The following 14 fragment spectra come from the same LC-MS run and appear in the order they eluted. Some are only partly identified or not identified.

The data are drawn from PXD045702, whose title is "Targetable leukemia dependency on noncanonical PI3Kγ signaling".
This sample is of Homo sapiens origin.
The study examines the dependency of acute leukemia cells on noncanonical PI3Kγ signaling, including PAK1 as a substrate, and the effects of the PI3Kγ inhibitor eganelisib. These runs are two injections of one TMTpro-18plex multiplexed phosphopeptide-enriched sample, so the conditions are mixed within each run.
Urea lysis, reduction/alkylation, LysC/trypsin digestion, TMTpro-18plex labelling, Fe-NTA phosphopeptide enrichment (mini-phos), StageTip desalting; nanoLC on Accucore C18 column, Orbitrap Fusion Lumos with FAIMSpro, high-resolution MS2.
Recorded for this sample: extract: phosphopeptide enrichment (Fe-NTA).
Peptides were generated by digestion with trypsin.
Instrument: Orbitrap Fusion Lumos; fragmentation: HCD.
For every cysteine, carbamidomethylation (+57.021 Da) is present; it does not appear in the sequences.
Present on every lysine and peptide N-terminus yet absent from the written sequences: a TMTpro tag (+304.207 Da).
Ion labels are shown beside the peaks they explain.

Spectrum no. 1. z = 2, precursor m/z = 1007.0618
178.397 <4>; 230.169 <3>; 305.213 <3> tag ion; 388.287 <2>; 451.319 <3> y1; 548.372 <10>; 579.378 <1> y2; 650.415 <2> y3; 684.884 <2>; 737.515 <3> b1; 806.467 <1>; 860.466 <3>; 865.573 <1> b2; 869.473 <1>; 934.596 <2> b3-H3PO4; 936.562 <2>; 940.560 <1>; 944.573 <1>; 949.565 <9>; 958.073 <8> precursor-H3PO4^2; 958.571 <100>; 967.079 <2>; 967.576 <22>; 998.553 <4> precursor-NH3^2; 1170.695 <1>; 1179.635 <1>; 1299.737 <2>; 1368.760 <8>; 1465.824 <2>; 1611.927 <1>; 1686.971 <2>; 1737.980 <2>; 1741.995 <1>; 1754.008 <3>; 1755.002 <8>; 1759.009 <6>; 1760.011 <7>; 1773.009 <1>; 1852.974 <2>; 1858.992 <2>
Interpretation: KQS[Phospho]TTEAQK (confidence 70%) / KQST[Phospho]TEAQK (confidence 10%) / KQSTT[Phospho]EAQK (confidence 10%)
Protein: Nuclear mitotic apparatus protein 1 (NUMA1, Q14980)
Residues: 2024-2032
Measured neutral mass: 2012.109 Da

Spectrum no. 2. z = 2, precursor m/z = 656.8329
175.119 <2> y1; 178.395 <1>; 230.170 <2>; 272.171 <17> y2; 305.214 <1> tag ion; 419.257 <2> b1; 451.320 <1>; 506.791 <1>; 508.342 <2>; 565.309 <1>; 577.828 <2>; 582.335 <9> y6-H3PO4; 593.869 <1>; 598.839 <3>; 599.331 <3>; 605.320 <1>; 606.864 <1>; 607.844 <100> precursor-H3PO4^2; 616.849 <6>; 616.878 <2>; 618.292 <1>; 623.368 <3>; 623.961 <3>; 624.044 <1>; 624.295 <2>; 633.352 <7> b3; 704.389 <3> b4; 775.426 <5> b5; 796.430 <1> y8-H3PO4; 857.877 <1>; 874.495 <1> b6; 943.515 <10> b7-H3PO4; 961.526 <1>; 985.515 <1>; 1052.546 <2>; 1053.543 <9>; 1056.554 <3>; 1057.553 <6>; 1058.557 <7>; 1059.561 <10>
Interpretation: NVDAAVS[Phospho]PR (confidence 99%)
Modified residues: phosphorylation on S7
Elemental formula: C46[13C]7H91N14[15N]2O20P
Precursor error: +0.3 ppm
Explained intensity: 67%
Protein: Msx2-interacting protein (SPEN, Q96T58)
Residues: 2095-2103
Measured neutral mass: 1311.651 Da
Residues the ladder does not order: V2-D3

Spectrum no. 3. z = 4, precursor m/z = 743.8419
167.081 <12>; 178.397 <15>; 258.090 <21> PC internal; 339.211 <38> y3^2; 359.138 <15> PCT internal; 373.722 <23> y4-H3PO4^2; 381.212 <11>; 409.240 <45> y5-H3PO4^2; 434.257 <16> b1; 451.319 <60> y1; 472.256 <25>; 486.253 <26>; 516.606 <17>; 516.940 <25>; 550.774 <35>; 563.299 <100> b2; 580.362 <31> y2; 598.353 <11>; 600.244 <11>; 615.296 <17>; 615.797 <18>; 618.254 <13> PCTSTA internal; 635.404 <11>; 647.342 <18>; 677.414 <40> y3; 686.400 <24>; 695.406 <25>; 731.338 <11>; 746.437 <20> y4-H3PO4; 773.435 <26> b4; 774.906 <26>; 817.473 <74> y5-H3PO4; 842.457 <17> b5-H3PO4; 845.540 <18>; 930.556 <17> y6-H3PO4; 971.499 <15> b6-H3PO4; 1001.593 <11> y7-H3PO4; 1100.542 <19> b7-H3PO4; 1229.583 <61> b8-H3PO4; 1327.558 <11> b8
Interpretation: EEPLS[Phospho]EEEPCTSTAIAS[Phospho]PEK (confidence 99%)
Modified residues: phosphorylation on S5 and phosphorylation on S17
Elemental formula: C107[13C]14H198N24[15N]4O51P2S
Precursor error: +2.6 ppm
Explained intensity: 65%
Protein: Nucleolar protein 58 (NOP58, Q9Y2X3)
Residues: 498-517
Measured neutral mass: 2971.338 Da
Residues the ladder does not order: P3-L4, S5-E8, P9-S17

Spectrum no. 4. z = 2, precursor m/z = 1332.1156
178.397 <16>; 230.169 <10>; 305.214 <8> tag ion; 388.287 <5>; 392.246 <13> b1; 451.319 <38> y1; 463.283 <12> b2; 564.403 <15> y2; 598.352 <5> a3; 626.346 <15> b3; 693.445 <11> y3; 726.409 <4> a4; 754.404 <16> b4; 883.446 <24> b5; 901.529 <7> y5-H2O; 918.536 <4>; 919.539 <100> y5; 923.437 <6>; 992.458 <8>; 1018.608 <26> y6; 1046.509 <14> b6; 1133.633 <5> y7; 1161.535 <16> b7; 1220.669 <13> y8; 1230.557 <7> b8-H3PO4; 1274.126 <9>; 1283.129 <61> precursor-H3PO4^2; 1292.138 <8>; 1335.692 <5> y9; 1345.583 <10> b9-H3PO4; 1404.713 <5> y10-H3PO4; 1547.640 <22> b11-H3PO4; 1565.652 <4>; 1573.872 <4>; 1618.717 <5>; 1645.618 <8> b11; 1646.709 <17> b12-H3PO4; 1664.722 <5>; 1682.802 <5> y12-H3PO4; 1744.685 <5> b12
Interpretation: SAYQEYDS[Phospho]DSDVPEELK (confidence 99%)
Modified residues: phosphorylation on S8
Elemental formula: C100[13C]14H174N21[15N]4O45P
Precursor error: -0.7 ppm
Explained intensity: 85%
Protein: Syndetin (VPS50, Q96JG6)
Residues: 552-568
Measured neutral mass: 2662.217 Da
Residues the ladder does not order: P13-E14

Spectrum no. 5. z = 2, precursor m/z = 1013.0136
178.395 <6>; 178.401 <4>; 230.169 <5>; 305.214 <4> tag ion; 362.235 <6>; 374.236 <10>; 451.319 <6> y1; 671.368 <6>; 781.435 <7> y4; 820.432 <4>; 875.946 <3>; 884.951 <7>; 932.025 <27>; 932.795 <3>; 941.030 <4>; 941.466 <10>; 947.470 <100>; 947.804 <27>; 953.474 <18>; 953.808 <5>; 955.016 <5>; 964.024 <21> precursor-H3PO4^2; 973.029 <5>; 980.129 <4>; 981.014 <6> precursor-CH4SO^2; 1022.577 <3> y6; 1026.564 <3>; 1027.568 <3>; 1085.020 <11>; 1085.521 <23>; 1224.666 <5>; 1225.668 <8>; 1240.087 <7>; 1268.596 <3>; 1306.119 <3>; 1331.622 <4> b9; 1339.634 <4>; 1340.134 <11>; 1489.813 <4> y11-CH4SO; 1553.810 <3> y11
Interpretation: S[Phospho]PM[Oxidation]SSLQISNEK (confidence 90%)
Modified residues: phosphorylation on S1 and oxidation on M3
Elemental formula: C70[13C]14H144N17[15N]4O31PS
Precursor error: -1.0 ppm
Explained intensity: 14%
Protein: Death domain-associated protein 6 (DAXX, Q9UER7)
Residues: 495-506
Measured neutral mass: 2024.013 Da
Residues the ladder does not order: P2-L6, Q7-I8, N10-E11

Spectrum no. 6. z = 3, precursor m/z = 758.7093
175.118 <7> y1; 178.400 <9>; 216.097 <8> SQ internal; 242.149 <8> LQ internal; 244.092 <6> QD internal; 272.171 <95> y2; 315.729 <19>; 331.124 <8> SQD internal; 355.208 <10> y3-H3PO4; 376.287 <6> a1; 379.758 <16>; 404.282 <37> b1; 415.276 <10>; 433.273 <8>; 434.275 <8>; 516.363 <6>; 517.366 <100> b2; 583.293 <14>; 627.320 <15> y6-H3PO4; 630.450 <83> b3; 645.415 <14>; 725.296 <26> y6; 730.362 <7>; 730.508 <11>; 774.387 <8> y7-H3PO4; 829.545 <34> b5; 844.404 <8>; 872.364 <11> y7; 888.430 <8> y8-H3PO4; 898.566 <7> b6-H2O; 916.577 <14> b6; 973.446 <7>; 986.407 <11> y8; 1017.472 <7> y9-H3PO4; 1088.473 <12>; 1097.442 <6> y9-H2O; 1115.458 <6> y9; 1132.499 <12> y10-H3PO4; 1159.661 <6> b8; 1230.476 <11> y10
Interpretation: VLLQASQDENFGNTT[Phospho]PR (confidence 98%)
Modified residues: phosphorylation on T15
Elemental formula: C88[13C]7H154N25[15N]2O35P
Precursor error: +2.1 ppm
Explained intensity: 79%
Protein: Nuclear pore complex protein Nup107 (NUP107, P57740)
Residues: 32-48
Measured neutral mass: 2273.106 Da
Residues the ladder does not order: Q4-A5, G12-T15

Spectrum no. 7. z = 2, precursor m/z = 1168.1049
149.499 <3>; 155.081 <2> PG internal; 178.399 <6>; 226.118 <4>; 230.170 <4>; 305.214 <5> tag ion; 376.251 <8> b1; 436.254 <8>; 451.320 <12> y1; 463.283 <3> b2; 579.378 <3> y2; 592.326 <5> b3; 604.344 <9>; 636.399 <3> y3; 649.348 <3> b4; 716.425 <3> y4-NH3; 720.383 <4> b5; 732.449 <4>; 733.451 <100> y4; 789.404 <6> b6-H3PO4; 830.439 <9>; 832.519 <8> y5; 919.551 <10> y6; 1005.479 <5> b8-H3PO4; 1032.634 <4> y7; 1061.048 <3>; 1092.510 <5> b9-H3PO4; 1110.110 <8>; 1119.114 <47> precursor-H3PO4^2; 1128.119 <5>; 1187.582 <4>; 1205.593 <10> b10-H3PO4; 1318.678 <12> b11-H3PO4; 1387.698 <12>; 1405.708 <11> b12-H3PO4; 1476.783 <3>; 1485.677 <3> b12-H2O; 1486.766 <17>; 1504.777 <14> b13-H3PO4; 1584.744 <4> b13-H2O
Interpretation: ASEGAS[Phospho]SESLLSVPGQK (confidence 65%) / ASEGASS[Phospho]ESLLSVPGQK (confidence 20%) / ASEGASSES[Phospho]LLSVPGQK (confidence 15%)
Protein: DmX-like protein 2 (DMXL2, Q8TDJ6)
Residues: 924-940
Measured neutral mass: 2334.195 Da

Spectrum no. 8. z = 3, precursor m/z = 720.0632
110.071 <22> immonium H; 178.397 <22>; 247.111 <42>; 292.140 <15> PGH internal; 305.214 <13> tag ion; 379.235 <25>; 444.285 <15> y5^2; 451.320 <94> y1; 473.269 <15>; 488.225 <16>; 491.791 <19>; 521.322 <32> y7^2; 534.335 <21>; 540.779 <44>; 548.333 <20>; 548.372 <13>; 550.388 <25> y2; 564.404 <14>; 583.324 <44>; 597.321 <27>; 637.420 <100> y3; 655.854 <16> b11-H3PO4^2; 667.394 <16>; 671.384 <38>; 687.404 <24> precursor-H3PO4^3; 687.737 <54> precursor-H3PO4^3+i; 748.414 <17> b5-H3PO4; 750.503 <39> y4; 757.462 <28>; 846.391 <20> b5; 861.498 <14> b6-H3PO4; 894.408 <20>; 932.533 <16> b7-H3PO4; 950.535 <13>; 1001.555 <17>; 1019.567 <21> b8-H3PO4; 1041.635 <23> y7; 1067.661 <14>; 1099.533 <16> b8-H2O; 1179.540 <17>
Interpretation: S[Phospho]SSSLLASPGHISVK (confidence 30%) / SSS[Phospho]SLLASPGHISVK (confidence 30%) / SS[Phospho]SSLLASPGHISVK (confidence 20%) / SSSS[Phospho]LLASPGHISVK (confidence 15%)
Protein: Extended synaptotagmin-2 (ESYT2, A0FGR8)
Residues: 736-750
Measured neutral mass: 2157.168 Da

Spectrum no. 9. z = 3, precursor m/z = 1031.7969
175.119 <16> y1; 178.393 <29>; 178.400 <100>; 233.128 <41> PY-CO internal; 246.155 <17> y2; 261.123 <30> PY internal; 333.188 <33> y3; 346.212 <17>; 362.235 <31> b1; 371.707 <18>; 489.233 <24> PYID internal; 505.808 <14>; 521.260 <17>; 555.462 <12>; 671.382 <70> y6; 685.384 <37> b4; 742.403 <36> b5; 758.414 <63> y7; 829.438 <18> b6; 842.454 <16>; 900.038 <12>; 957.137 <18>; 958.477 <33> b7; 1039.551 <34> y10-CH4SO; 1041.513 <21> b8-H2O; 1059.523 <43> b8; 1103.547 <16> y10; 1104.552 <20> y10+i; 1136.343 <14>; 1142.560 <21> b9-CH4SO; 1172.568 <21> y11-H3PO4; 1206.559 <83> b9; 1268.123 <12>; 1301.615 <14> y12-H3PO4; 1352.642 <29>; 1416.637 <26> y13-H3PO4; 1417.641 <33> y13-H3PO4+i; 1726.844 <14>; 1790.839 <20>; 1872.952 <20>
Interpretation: GPPEGSETM[Oxidation]PYIDES[Phospho]PTM[Oxidation]SPQLSAR (confidence 98%)
Modified residues: oxidation on M9, phosphorylation on S15 and oxidation on M18
Elemental formula: C121[13C]7H203N30[15N]2O50PS2
Precursor error: +0.3 ppm
Explained intensity: 68%
Protein: Active breakpoint cluster region-related protein (ABR, Q12979)
Residues: 39-63
Measured neutral mass: 3092.369 Da
Residues the ladder does not order: P2-E4, P10-S15, P16-M18, P20-L22

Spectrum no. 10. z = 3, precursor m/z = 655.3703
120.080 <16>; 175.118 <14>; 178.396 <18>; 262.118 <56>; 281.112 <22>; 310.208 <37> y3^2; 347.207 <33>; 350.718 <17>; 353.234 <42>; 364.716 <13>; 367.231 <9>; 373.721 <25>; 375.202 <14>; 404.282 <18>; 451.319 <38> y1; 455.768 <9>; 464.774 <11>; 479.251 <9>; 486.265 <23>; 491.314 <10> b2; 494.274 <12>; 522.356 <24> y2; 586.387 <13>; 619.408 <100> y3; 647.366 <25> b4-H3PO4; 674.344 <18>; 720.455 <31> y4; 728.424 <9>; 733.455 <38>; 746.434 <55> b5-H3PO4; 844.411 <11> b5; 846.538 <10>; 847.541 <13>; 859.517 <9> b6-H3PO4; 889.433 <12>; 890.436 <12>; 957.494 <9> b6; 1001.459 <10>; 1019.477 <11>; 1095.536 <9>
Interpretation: SVSS[Phospho]VLSSLTPAK (confidence 50%) / SVS[Phospho]SVLSSLTPAK (confidence 45%)
Protein: Metastasis-associated protein MTA1 (MTA1, Q13330)
Residues: 555-567
Measured neutral mass: 1963.089 Da

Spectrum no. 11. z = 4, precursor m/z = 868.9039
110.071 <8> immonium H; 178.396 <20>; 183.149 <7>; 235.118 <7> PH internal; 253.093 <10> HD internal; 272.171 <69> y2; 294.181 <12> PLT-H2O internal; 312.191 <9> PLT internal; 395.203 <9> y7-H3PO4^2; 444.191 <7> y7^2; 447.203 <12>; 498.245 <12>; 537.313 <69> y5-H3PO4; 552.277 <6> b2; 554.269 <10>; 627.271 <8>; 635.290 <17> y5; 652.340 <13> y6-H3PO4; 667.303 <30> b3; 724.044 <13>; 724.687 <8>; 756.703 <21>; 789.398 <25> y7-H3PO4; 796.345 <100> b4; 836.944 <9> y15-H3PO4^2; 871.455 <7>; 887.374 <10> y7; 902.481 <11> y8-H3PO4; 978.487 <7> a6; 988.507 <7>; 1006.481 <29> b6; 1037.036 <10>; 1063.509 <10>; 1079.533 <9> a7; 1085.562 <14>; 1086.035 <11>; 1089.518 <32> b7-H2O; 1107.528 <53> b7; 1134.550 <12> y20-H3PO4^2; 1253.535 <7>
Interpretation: SCDEPLTPPPHS[Phospho]PTSMLQLIHDPVS[Phospho]PR (confidence 85%)
Modified residues: phosphorylation on S12 and phosphorylation on S25
Elemental formula: C138[13C]7H233N37[15N]2O51P2S2
Precursor error: -1.9 ppm
Explained intensity: 76%
Protein: Lysine-specific demethylase 2A (KDM2A, Q9Y2K7)
Residues: 707-733
Measured neutral mass: 3471.586 Da
Residues the ladder does not order: S1-C2, P5-L6, P8-I20, H21-D22, P23-S25, P26-R27

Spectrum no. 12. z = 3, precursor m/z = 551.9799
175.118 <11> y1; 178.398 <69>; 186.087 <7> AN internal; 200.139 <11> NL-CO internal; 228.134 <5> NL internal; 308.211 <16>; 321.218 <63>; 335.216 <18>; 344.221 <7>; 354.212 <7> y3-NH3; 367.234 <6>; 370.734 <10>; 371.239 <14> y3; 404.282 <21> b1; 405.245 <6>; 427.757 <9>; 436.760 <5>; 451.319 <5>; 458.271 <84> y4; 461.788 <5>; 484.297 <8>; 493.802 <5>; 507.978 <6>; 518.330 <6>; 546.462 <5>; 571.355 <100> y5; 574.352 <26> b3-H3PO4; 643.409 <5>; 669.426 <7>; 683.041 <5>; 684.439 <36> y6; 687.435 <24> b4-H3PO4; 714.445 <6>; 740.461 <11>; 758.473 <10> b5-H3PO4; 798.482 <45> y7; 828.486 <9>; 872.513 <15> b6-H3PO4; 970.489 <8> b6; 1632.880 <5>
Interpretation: VTS[Phospho]LANLISPVR (confidence 75%) / VT[Phospho]SLANLISPVR (confidence 25%)
Protein: Neuroepithelial cell-transforming gene 1 protein (NET1, Q7Z628)
Residues: 98-109
Measured neutral mass: 1652.918 Da

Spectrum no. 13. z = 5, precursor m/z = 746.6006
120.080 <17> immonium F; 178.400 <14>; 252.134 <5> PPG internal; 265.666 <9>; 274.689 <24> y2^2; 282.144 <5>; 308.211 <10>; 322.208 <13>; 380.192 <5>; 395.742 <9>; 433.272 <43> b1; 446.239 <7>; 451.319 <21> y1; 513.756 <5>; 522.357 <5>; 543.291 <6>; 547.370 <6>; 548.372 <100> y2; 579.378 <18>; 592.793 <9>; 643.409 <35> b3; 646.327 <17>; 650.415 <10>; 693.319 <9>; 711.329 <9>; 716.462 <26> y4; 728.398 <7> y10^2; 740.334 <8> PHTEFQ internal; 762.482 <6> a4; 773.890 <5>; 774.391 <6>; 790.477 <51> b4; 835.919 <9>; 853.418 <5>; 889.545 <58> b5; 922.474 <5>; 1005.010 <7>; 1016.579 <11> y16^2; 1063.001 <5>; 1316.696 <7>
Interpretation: QPLFVPTTSGPST[Phospho]PPGLVLPHTEFQPAPK (confidence 35%) / QPLFVPTTS[Phospho]GPSTPPGLVLPHTEFQPAPK (confidence 20%) / QPLFVPTTSGPS[Phospho]TPPGLVLPHTEFQPAPK (confidence 15%) / QPLFVPTT[Phospho]SGPSTPPGLVLPHTEFQPAPK (confidence 10%)
Measured neutral mass: 3727.967 Da

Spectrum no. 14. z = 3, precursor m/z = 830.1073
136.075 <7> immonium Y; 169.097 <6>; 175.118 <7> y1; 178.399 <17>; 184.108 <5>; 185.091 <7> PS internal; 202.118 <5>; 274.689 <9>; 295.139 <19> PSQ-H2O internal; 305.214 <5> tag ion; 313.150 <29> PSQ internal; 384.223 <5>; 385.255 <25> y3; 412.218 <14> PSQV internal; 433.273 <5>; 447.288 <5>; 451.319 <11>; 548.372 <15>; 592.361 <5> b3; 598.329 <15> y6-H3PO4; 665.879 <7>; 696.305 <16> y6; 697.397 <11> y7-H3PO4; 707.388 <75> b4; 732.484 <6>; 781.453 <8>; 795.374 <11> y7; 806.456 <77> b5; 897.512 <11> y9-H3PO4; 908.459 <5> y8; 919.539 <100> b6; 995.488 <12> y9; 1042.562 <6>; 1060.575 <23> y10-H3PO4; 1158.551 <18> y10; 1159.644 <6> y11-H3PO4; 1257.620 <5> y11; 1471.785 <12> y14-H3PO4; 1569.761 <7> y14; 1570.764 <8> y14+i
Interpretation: SSLDVLPSQVYSLVGSS[Phospho]PLR (confidence 90%) / SSLDVLPSQVYSLVGS[Phospho]SPLR (confidence 10%)
Modified residues: phosphorylation on S17
Elemental formula: C101[13C]7H180N25[15N]2O37P
Precursor error: +2.2 ppm
Explained intensity: 83%
Protein: Homeodomain-interacting protein kinase 1 (HIPK1, Q86Z02)
Residues: 856-875
Measured neutral mass: 2487.300 Da
Residues the ladder does not order: S1-L3, P7-Q9, G15-S17, P18-L19